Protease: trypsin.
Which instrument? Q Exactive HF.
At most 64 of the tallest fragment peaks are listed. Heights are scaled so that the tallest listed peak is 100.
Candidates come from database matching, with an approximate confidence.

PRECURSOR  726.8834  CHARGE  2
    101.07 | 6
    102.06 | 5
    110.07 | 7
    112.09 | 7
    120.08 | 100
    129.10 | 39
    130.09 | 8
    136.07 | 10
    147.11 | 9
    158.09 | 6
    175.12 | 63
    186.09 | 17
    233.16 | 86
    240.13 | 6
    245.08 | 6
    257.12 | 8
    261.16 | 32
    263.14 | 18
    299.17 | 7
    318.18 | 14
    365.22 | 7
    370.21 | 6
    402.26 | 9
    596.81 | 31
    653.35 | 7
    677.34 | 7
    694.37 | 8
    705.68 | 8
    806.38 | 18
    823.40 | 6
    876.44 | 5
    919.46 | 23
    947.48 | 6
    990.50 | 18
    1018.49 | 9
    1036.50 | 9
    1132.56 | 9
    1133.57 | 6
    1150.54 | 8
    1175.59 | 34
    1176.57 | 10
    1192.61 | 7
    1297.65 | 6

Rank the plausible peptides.
FIGQAIEYEARR
Match probability: 0.99
Runners-up: none close

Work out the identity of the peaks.
120.08 = imm(F), 233.16 = a2, 175.12 = y1, 1175.59 = y10-NH3, 261.16 = b2, 596.81 = y10++, 919.46 = y7-NH3, 990.50 = y8-NH3, 806.38 = y6-NH3, 186.09 = int. GQ, 318.18 = b3, 136.07 = imm(Y), 402.26 = y3, 257.12 = int. GQA, 694.37 = y5, 112.09 = imm(R-NH3), 299.17 = int. IGQ, 1192.61 = y10, 677.34 = y5-NH3, 653.35 = y11++, 101.07 = imm(Q), 370.21 = int. IGQA, 158.09 = y1-NH3, 102.06 = imm(E)